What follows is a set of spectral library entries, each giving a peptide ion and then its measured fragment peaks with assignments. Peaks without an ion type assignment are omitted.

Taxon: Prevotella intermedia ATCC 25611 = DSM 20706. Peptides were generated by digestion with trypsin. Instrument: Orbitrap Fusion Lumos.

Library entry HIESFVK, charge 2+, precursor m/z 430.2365
84.04   36 E-H2O immonium
84.08   346 K-NH3 immonium
86.10   559 L/I immonium
102.05   44 E immonium
110.07   1000 H immonium
120.08   410 F immonium
129.10   656 y1-H2O
130.09   483 y1-NH3
147.11   552 y1
215.14   47 internal-IE-CO
223.15   579 a2
228.17   39 y2-H2O
235.11   37 internal-SF
243.13   58 internal-IE
246.18   151 y2
251.15   434 b2
312.15   38 internal-IES-H2O
330.17   52 internal-IES
346.14   102 internal-ESF-H2O
362.18   122 b3-H2O
364.15   55 internal-ESF
380.19   84 b3
449.21   126 b4-H2O
467.22   210 b4
480.28   58 y4
586.30   165 a5
591.32   43 y5-H2O
596.28   276 b5-H2O
609.32   146 y5
614.29   172 b5
722.41   155 y6
Estimated confidence: secure

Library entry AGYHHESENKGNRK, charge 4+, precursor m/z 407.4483
102.05   158 E immonium
110.07   884 H immonium
129.10   491 y1-H2O
136.08   579 Y immonium
147.11   144 y1
239.12   165 internal-HE-CO
267.11   280 internal-HE
275.12   259 internal-HH
301.69   208 y5++
358.15   290 internal-GYH
358.71   395 y6++
445.89   274 y11+++
457.25   211 y4-NH3
466.75   239 y8++
474.28   1000 y4
599.80   314 y10++
600.30   409 y10++ M+1
602.37   228 y5
915.46   243 y8-NH3
932.49   230 y8
Estimated confidence: secure

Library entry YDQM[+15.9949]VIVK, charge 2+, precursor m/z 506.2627
84.04   17 Q-NH3 immonium
84.08   79 K-NH3 immonium
86.10   111 L/I immonium
101.07   56 Q immonium
129.10   210 y1-H2O
130.09   122 y1-NH3
136.08   1000 Y immonium
147.11   208 y1
228.17   16 y2-H2O
244.09   23 internal-DQ
246.18   102 y2
251.10   116 a2
276.10   18 internal-QM[+15.9949]
279.10   60 b2
359.27   69 y3
360.20   33 internal-M[+15.9949]VI
375.17   21 internal-QM[+15.9949]V
391.13   46 internal-DQM[+15.9949]
407.16   17 b3
458.33   41 y4
488.25   16 internal-QM[+15.9949]VI
490.20   68 b4-CH4SO
554.19   36 b4
605.37   39 y5
653.26   25 b5
669.43   59 y6-CH4SO
716.40   59 y6-NH3
733.43   89 y6
784.46   130 y7-CH4SO
831.43   18 y7-NH3
848.46   166 y7
Estimated confidence: secure